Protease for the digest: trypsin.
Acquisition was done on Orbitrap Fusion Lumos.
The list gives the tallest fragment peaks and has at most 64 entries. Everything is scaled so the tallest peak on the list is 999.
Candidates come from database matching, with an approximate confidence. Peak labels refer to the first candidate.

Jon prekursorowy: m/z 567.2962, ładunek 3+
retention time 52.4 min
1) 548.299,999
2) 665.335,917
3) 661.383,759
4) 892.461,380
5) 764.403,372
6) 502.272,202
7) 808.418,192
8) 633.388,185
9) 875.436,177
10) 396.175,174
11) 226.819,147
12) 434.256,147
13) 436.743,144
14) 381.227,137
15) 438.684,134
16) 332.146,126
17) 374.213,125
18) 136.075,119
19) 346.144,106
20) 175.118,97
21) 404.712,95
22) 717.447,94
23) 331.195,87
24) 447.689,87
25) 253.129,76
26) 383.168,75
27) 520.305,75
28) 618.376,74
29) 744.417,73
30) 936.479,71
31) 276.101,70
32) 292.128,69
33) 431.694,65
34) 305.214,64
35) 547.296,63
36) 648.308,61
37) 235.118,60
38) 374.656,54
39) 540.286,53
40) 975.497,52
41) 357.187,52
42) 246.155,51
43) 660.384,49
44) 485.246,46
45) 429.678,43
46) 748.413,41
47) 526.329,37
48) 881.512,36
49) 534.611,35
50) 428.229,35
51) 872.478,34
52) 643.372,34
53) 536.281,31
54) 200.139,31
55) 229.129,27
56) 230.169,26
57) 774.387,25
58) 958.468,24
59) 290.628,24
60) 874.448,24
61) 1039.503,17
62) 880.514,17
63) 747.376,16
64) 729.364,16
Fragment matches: 175.12 [y1 +R]; 246.16 [y2 +A]; 374.21 [y3 +Q]; 502.27 [y4 +Q]; 665.34 [y5 +Y]; 764.40 [y6 +V]; 892.46 [y7 +Q]; 1039.50 [y8 +M(ox)]; 434.26 [b1 +(tmtpro)-E]; 548.30 [b2 +N]; 661.38 [b3 +L]; 808.42 [b4 +M(ox)]; 936.48 [b5 +Q]; 229.13 [y2-NH3]; 357.19 [y3-NH3]; 485.25 [y4-NH3]; 648.31 [y5-NH3]; 747.38 [y6-NH3]; 875.44 [y7-NH3]; 975.50 [y8-CH4SO]; 643.37 [b3-H2O]; 744.42 [b4-CH4SO]; 872.48 [b5-CH4SO]; 520.31 [a2]; 633.39 [a3]; 276.10 [int. M(ox)Q]; 292.13 [int. YQ]; 136.08 [imm Y]; 305.21 [tag ion]
Interpretation: (tmtpro)-ENLM(ox)QVYQQAR
Probability correct: 99%
Could also be: n/a
Formula: C66[13C]7H119N19[15N]2O23S | Calculated mass: 1698.8684 Da | Error: -1.0 ppm | Explained intensity: 70% | Cleavages seen: 10 of 10 | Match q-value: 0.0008